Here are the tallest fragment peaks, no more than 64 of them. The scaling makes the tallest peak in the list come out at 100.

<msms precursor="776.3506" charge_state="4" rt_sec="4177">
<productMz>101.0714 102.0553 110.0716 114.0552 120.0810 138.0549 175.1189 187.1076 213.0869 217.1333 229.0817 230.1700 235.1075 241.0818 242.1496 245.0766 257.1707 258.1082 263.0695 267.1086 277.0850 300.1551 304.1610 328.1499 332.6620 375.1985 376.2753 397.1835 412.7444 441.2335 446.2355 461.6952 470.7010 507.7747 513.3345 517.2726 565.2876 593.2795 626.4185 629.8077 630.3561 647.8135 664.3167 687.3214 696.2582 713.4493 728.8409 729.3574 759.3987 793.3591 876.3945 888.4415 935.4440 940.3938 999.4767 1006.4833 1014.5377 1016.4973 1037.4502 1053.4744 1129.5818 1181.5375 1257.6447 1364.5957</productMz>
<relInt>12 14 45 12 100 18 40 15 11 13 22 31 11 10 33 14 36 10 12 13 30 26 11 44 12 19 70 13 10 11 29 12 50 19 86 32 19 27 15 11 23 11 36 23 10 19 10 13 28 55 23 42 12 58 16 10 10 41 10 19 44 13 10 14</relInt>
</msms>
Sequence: (+42.01)-ADVLDLHEAGGEDFAM(+15.99)DEDGDESIHK(+229.16) (prob. 90%)
Calculated monoisotopic mass: 3101.3611 Da | Error: +3.9 ppm | Share of listed intensity explained: 45% | Bonds covered: 15 of 25 | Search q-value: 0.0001
Peak identities: [(102.0553, "Imm-E"), (110.0716, "Imm-H"), (114.0552, "b_1"), (120.0810, "Imm-F"), (229.0817, "b_2"), (230.1700, "whole tag"), (245.0766, "int ED"), (257.1707, "y_2^2"), (258.1082, "int EAG"), (263.0695, "int M(+15.99)D"), (267.1086, "int HE"), (300.1551, "a_3"), (328.1499, "b_3"), (376.2753, "y_1"), (412.7444, "y_5-H2O^2"), (441.2335, "b_4"), (507.7747, "y_7^2"), (513.3345, "y_2"), (565.2876, "y_8^2"), (626.4185, "y_3"), (629.8077, "y_9^2"), (687.3214, "y_10^2"), (713.4493, "y_4"), (935.4440, "b_8"), (1006.4833, "b_9"), (1014.5377, "y_7"), (1364.5957, "b_13")]

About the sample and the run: The biological source of the sample is Mus musculus. The sample: material: CD4+ T cell blasts; extract: streptavidin affinity purification; mixed: p110δ-AviTag vs control pull-down, unstimulated vs TCR-stimulated. Digested with trypsin. The measurements used Q Exactive Plus as the mass spectrometer and HCD for fragmentation.